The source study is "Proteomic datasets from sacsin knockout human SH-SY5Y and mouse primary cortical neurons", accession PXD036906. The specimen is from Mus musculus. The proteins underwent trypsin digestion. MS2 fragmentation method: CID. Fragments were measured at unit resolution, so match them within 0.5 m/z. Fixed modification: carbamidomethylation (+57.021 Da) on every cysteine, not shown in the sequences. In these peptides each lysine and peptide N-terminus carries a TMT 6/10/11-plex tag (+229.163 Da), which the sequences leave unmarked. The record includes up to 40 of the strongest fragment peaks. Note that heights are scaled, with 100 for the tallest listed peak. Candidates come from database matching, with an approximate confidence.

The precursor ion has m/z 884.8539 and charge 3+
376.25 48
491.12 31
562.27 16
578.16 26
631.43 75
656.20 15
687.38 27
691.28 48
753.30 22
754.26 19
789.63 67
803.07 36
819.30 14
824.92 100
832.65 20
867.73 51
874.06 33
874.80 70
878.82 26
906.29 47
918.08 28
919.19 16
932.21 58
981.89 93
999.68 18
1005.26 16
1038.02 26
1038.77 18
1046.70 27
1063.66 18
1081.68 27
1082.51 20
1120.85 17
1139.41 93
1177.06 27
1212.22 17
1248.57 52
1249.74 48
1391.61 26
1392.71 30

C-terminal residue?
Lysine [K].

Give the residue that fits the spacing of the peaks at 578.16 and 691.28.
Peak-to-peak difference 113.12; matches leucine or isoleucine (L/I), residue mass 113.08.

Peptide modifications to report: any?
No reportable modification.

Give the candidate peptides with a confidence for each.
ALIEFTKPFVEEVISDK - secure, 99%

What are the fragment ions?
376.25 -> y_1, 491.12 -> y_2, 578.16 -> y_3, 631.43 -> b_7++, 656.20 -> b_4, 687.38 -> y_10-H2O++, 691.28 -> y_4, 753.30 -> b_9++, 803.07 -> b_10++, 867.73 -> b_11++, 874.80 -> y_11++, 878.82 -> parent-H2O+++, 932.21 -> b_12++, 981.89 -> b_13++, 1038.02 -> b_14++, 1063.66 -> y_14++, 1081.68 -> b_15++, 1139.41 -> b_16++, 1177.06 -> y_16++, 1391.61 -> y_10

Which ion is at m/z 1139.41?
m/z 1139.41: b_16++, the first 16 residues (ALIEFTKPFVEEVISD), charge 2+.

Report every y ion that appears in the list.
y1, y2, y3, y4, y10, y11, y14 and y16.

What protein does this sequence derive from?
Glomulin (Glmn, Q8BZM1), residues 179 to 195.